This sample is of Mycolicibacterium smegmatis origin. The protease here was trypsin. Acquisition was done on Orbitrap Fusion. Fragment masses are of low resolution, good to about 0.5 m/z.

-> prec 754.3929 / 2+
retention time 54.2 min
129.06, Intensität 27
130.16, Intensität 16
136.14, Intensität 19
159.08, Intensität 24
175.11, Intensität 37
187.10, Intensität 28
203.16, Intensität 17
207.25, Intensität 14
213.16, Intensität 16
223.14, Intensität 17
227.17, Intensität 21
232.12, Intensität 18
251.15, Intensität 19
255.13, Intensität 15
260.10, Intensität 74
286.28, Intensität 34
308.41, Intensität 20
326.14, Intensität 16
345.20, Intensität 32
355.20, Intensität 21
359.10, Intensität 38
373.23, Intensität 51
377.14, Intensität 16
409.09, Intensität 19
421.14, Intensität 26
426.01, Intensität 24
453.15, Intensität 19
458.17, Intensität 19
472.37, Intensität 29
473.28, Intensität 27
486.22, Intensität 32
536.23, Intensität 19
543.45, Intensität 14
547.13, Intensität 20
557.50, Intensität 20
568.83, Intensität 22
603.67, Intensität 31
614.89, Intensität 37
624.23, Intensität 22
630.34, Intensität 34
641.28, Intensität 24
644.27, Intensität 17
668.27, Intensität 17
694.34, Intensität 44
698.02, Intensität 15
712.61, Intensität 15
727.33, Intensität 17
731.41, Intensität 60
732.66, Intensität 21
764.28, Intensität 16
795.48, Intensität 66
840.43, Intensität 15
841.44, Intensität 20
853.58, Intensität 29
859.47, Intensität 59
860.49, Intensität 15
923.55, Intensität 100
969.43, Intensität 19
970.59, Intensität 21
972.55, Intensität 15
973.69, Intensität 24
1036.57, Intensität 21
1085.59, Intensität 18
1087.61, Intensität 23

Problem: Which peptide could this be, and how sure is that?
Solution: VSGDLLQTSAIM(+15.99)TR (prob. 99%)

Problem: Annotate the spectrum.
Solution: 923.55 [y8+], 795.48 [y7+], 694.34 [y6+], 359.10 [b4+], 175.11 [y1+], 472.37 [b5+], 187.10 [b2+], 159.08 [a2+], 1036.57 [y9+], 536.23 [y4+], 1085.59 [b11+], 972.55 [b10+]

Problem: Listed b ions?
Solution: b2, b4, b5, b10 and b11.

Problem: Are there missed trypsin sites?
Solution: No site was missed.

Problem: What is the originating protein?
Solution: Diol/glycerol dehydratase large subunit domain-containing protein (MSMEI_1510, I7FGK5), residues 509 to 522.

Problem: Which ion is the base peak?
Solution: The peak at m/z 923.55 is y8+: the last 8 residues (QTSAIMTR), charge 1+.